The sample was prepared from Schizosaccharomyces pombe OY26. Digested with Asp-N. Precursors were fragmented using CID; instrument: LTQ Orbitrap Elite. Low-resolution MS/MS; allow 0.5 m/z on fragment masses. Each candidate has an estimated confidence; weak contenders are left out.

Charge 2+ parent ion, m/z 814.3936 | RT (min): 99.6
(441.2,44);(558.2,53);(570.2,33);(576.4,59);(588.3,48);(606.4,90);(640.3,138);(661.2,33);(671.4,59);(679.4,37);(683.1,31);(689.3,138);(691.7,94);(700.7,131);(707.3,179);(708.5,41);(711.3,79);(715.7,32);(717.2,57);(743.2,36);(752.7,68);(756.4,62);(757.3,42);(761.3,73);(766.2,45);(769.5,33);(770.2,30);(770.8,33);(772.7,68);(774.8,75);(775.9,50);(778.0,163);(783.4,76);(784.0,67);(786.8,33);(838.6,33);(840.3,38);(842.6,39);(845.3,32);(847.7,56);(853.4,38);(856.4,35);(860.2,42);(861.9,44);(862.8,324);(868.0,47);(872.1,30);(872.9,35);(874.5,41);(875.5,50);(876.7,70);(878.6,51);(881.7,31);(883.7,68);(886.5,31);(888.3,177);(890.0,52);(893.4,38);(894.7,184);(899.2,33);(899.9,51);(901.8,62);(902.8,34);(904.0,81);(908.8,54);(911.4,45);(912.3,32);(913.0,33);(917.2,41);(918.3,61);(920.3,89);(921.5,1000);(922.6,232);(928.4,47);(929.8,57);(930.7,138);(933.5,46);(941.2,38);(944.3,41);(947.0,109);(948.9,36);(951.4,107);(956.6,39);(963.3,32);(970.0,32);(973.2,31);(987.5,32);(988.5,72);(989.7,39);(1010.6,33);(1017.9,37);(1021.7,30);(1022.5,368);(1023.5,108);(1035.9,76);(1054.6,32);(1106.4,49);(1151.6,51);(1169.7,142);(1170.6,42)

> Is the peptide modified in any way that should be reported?
Yes, it carries carbamidomethylation on C10.

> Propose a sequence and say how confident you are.
DITEFTPLAC[Carbamidomethyl]AYAR
Certainty: 99%

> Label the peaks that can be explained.
640.3 (y5), 711.3 (y6), 921.5 (y8), 1022.5 (y9), 1169.7 (y10), 700.7 (y12(2+)), 606.4 (b5), 707.3 (b6), 988.5 (b9), 1151.6 (y10-H2O), 588.3 (b5-H2O), 689.3 (b6-H2O), 679.4 (a6), 708.5 (b6 13C), 922.6 (y8 13C), 989.7 (b9 13C), 1023.5 (y9 13C), 1170.6 (y10 13C)

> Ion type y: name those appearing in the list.
y5, y6, y8, y9, y10 and y12.

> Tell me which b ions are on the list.
b5, b6 and b9.

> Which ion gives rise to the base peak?
The ion y8 accounts for m/z 921.5: the last 8 residues (PLACAYAR), charge 1+.